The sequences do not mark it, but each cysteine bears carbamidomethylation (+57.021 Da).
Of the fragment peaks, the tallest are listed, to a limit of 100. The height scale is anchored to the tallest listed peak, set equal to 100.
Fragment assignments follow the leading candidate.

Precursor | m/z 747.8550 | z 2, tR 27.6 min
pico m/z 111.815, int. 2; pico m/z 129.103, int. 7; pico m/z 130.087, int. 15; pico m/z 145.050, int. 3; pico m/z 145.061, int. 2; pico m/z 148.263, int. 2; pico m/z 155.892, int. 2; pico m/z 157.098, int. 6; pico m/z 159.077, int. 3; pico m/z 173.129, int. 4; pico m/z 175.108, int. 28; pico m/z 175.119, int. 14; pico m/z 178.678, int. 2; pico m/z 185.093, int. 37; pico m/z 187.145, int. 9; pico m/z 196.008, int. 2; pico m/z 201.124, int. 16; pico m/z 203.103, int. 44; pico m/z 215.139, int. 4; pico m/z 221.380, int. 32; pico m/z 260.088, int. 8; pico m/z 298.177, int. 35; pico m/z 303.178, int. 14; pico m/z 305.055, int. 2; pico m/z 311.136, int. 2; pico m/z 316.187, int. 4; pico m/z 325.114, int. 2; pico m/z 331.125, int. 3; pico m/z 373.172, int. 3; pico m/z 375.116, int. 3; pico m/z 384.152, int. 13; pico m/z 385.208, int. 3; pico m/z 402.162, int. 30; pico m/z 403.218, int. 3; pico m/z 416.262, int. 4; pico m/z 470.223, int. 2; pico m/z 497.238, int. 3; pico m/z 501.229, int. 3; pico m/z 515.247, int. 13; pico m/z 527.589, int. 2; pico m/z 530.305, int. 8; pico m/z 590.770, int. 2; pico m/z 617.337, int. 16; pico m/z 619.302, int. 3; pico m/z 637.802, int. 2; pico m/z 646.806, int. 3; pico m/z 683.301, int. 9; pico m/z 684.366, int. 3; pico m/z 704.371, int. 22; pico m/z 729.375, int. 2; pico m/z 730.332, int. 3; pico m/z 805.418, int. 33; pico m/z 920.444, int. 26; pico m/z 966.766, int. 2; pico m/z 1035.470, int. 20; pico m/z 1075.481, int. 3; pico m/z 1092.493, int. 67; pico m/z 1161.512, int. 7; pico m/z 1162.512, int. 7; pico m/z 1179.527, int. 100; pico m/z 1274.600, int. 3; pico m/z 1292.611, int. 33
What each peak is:
| m/z | ion |
|---|---|
| 1179.527 | y11 |
| 1092.493 | y10 |
| 203.103 | b2 |
| 185.093 | b2-H2O |
| 298.177 | b3-H2O |
| 805.418 | y7 |
| 1292.611 | y12 |
| 175.108 | a2 |
| 920.444 | y8 |
| 704.371 | y6 |
| 1035.470 | y9 |
| 201.124 | internal LS |
| 617.337 | y5 |
| 175.119 | y1 |
| 303.178 | y2 |
| 187.145 | internal TL-CO |
| 260.088 | internal SGD |
| 530.305 | y4 |
| 1162.512 | y11-H2O iso1 |
| 1161.512 | y11-H2O |
| 316.187 | b3 |
| 416.262 | y3 |
| 215.139 | internal TL |
| 173.129 | internal LS-CO |
| 403.218 | b4 |
| 373.172 | internal LSGD |
| 375.116 | internal SGDD |
| 1274.600 | y12-H2O |
| 385.208 | b4-H2O |
| 646.806 | y12(2+) |
| 637.802 | y12-H2O(2+) |
| 145.061 | internal SG |
Peptide: TTLSGDDTSSNIQR
Match probability: 0.99
Formula: C58H99N19O27
Monoisotopic mass: 1493.6958 Da
Mass error: -0.2 ppm
Matched intensity: 76%
Cleavages seen: 12 of 13
Protein match: Deoxyribose-phosphate aldolase (DERA, Q9Y315)
Observed mass: 1493.695 Da
Order not fixed by the main ion series: none

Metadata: Species: Homo sapiens. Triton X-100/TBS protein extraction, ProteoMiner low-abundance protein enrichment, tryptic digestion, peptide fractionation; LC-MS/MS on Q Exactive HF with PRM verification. Sample details: material: bladder tissue; method: LC-MS/MS, Q Exactive HF. For these spectra the fragmentation method was HCD.